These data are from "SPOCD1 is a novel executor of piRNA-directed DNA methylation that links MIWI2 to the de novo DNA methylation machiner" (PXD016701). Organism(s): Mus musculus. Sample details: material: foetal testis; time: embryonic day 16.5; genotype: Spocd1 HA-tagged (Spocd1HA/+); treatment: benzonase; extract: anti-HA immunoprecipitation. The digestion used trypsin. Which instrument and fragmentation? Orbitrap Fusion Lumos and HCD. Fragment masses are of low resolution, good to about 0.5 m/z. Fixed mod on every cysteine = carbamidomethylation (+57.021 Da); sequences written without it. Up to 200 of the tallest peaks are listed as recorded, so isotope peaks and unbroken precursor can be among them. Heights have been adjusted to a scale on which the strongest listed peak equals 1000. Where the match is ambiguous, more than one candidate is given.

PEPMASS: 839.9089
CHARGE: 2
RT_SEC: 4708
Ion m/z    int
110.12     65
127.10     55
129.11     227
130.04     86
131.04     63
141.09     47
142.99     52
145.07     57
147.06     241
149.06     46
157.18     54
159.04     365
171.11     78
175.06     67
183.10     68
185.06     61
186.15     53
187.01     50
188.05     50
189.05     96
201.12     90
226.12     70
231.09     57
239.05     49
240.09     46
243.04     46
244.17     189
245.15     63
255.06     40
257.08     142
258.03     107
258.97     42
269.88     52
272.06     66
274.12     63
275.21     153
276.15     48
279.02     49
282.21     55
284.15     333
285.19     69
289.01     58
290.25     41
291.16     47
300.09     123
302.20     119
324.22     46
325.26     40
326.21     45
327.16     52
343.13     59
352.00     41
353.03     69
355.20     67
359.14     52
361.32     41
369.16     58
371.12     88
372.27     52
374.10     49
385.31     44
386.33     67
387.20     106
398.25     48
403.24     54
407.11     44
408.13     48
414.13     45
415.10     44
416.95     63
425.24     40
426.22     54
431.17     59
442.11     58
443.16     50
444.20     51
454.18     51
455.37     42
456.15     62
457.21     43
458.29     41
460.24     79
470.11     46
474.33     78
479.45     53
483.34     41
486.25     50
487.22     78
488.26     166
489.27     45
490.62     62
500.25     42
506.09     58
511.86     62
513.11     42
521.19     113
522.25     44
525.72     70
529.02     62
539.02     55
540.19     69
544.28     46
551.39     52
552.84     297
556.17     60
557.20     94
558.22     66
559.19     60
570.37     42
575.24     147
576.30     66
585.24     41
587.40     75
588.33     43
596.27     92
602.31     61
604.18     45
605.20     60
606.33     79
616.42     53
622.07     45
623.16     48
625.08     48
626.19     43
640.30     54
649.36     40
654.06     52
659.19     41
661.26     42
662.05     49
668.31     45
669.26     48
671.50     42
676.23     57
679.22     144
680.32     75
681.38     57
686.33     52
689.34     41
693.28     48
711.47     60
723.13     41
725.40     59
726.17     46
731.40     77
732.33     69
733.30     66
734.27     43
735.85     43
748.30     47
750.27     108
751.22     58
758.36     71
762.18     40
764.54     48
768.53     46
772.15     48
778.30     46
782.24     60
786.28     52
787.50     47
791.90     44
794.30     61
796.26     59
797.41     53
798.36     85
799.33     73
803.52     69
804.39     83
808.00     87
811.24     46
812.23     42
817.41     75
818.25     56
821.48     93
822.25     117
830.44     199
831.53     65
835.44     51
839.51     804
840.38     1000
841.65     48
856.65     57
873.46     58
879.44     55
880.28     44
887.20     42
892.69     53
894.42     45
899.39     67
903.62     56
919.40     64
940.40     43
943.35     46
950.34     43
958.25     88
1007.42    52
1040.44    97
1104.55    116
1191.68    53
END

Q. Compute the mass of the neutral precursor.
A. 1677.803 Da, which is the difference m/z − 1.00728 multiplied by 2.

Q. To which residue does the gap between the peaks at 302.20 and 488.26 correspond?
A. The step is 186.06; tryptophan (W) has residue mass 186.08 and matches it.

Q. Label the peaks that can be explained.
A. 129.11: y1-H2O | 147.06: y1 | 159.04: imm W | 189.05: b2 | 257.08: y2-H2O | 274.12: a3 | 275.21: y2 | 284.15: b3-H2O | 302.20: b3 | 460.24: a4 | 488.26: b4 | 489.27: b4 isotope | 521.19: y4 | 522.25: y4 isotope | 552.84: y11++ | 575.24: b5 | 576.30: b5 isotope | 679.22: y6 | 680.32: y6 isotope | 750.27: y7 | 751.22: y7 isotope | 879.44: y8 | 950.34: y9 | 1007.42: y10 | 1104.55: y11

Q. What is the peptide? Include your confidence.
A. TSLWSPGAEAGTM(+15.99)VKQ
How sure: very strong, 99%
Also possible: none

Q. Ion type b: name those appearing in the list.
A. b2, b3, b4 and b5.

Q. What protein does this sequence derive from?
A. Dead end protein homolog 1 (Dnd1, Q6VY05), residues 337 to 352.

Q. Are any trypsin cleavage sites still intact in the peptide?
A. 1 left uncut: after K15.

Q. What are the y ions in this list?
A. y1, y2, y4, y6, y7, y8, y9, y10 and y11.